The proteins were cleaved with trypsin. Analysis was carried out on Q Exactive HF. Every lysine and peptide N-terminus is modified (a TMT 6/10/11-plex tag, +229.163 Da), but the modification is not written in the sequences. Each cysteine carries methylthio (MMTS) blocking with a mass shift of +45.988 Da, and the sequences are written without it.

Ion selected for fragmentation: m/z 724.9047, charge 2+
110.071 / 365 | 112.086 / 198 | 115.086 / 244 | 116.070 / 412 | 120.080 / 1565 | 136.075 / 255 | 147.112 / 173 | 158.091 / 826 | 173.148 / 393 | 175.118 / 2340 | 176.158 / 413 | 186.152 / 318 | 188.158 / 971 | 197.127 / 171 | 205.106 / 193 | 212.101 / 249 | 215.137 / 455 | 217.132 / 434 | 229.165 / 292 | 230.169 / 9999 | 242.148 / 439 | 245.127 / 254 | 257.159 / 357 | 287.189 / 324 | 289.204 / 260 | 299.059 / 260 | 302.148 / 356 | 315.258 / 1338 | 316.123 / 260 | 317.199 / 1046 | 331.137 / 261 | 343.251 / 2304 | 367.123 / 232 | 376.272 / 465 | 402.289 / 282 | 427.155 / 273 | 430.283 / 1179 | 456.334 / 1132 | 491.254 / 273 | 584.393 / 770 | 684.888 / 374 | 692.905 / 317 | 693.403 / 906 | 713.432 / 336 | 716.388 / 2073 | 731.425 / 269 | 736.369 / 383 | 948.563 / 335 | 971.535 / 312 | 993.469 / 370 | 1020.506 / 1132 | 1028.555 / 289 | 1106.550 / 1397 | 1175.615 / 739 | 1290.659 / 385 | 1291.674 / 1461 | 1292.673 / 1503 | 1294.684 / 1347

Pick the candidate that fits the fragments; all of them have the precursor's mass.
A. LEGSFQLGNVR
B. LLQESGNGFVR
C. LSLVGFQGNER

LLQESGNGFVR, listed as B. Matches (b and y ions) = 4 for A, 11 for B and 5 for C.

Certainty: 99%
Annotation:
112.09  R-NH3 immonium
120.08  F immonium
158.09  y(1)-NH3
175.12  y(1)
230.17  intact tag
257.16  y(2)-NH3
315.26  a(1)
316.12  int(SGNG)
343.25  b(1)
456.33  b(2)
584.39  b(3)
713.43  b(4)
716.39  precursor-NH3^2+
736.37  y(7)
971.54  b(7)
993.47  y(9)
1028.56  b(8)
1106.55  y(10)
1175.62  b(9)